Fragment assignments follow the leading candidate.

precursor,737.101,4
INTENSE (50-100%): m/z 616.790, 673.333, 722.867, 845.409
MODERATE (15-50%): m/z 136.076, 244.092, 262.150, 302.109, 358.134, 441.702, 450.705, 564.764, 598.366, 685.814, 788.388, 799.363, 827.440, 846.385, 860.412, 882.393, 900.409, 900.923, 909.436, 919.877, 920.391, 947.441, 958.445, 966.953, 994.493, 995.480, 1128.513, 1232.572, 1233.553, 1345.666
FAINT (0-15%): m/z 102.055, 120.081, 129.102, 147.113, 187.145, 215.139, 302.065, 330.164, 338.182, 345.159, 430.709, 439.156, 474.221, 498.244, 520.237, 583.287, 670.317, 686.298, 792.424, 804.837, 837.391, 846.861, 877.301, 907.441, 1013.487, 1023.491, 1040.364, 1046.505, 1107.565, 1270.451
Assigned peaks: 262.150 y2, 520.237 y4, 860.412 y7, 430.709 y7++, 947.441 y8, 474.221 y8++, 1046.505 y9, 1232.572 y11, 616.790 y11++, 1345.666 y12, 673.333 y12++, 722.867 y13++, 788.388 y14++, 845.409 y15++, 909.436 y16++, 966.953 y17++, 1023.491 y18++, 338.182 b3, 583.287 b6, 670.317 b7, 799.363 b8, 900.409 b9, 450.705 b9++, 1013.487 b10, 1128.513 b11, 564.764 b11++, 685.814 b13++, 900.923 y16-NH3++, 958.445 y17-NH3++, 882.393 b9-H2O, 441.702 b9-H2O++, 995.480 b10-H2O, 498.244 b10-H2O++, 187.145 internal TL-CO, 215.139 internal TL, 244.092 internal DQ, 330.164 internal TLD, 345.159 internal NMV, 358.134 internal DQN, 686.298 internal PKDEES, 102.055 imm. E
Proposed peptides: {"ISHSTGSETLDQNMVLGEVSPKDEESR": 0.99}
PTMs: none
Chemical formula: C120H197N35O49S
Calculated mass: 2944.3720 Da
Bond coverage: 17 of 26
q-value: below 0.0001
Neutral mass: 2944.375 Da
Residues whose order the peaks leave open: I1-H3, S4-G6, G17-E18, P21-D23, S26-R27

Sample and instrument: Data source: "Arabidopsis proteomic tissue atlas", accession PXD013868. Species of origin: Arabidopsis thaliana. Sample details: strain: Columbia-0; genotype: wild type. Digestion protease: trypsin. MS/MS on Q Exactive HF, fragmentation by HCD.